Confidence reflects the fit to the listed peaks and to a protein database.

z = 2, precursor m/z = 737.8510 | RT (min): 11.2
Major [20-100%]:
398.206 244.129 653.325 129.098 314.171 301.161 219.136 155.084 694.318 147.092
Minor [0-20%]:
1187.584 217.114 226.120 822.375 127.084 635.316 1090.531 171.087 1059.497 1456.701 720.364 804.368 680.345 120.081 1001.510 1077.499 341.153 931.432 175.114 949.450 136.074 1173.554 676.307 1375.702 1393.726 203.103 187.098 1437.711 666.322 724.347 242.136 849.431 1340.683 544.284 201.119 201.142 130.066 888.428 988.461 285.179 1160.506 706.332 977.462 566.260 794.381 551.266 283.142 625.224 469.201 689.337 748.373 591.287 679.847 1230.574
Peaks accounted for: 226.120 b3, 244.129 y2, 283.142 b4, 398.206 y4, 469.201 b6, 635.316 y7-H2O, 653.325 y7, 666.322 a9, 676.307 b9-H2O, 694.318 b9, 794.381 a11, 804.368 b11-H2O, 822.375 b11, 1059.497 b14-H2O, 1077.499 b14
Peptide: GAPGADGPAGAPGTPGPQ [90%]
Chemical formula: C62H95N19O23
Error: +1.8 ppm
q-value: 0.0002
Precursor neutral mass: 1473.687 Da
Stretches of unproven order: G1-P3, A5-D6, G7-A9, G10-A11, P12-T14, P15-G16, P17-Q18

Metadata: Cleavage enzyme: trypsin.